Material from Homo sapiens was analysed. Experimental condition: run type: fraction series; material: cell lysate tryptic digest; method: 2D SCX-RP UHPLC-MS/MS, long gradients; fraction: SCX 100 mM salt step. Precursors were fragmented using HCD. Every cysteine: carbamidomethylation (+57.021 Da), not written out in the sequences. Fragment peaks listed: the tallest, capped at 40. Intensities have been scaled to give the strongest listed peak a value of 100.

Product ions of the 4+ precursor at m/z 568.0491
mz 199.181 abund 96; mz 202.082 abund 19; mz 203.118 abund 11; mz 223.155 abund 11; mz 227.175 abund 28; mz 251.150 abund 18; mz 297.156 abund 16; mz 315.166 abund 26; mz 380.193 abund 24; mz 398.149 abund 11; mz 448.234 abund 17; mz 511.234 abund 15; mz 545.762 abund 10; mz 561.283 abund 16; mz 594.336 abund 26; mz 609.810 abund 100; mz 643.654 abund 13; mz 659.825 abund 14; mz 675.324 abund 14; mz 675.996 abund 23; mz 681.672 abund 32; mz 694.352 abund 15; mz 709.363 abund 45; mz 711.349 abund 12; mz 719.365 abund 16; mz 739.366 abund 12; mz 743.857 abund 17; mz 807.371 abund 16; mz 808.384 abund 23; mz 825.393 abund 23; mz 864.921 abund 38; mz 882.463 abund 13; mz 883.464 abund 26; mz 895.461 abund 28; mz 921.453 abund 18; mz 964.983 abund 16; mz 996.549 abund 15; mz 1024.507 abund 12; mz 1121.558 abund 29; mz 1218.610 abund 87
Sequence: LLNSIIEHMPPESVDQYRK - very strong, 99%
Molecular formula: C100H161N27O31S | Calculated monoisotopic mass: 2268.1573 Da | Precursor mass error: +4.4 ppm | Protein match: Exportin-2 (CSE1L, P55060) | Location: 750-768 | Protein's organism: Homo sapiens | Neutral mass: 2268.167 Da | Residues whose order the peaks leave open: S4-I5, S13-V14, Q16-K19
Assignments:
mz 199.181 abund 96 "a2"; mz 202.082 abund 19 "internal-NS"; mz 203.118 abund 11 "?"; mz 223.155 abund 11 "?"; mz 227.175 abund 28 "b2"; mz 251.150 abund 18 "?"; mz 297.156 abund 16 "internal-LNS-H2O"; mz 315.166 abund 26 "internal-LNS"; mz 380.193 abund 24 "internal-IEH"; mz 398.149 abund 11 "internal-EHM"; mz 448.234 abund 17 "y7++"; mz 511.234 abund 15 "internal-IEHM"; mz 545.762 abund 10 "?"; mz 561.283 abund 16 "y9++"; mz 594.336 abund 26 "y4"; mz 609.810 abund 100 "y10++"; mz 643.654 abund 13 "y16+++"; mz 659.825 abund 14 "?"; mz 675.324 abund 14 "y11++"; mz 675.996 abund 23 "?"; mz 681.672 abund 32 "y17+++"; mz 694.352 abund 15 "?"; mz 709.363 abund 45 "y5"; mz 711.349 abund 12 "?"; mz 719.365 abund 16 "y18+++"; mz 739.366 abund 12 "?"; mz 743.857 abund 17 "y12++"; mz 807.371 abund 16 "?"; mz 808.384 abund 23 "y13++"; mz 825.393 abund 23 "?"; mz 864.921 abund 38 "y14++"; mz 882.463 abund 13 "?"; mz 883.464 abund 26 "?"; mz 895.461 abund 28 "y7"; mz 921.453 abund 18 "?"; mz 964.983 abund 16 "y16++"; mz 996.549 abund 15 "?"; mz 1024.507 abund 12 "y8"; mz 1121.558 abund 29 "y9"; mz 1218.610 abund 87 "y10"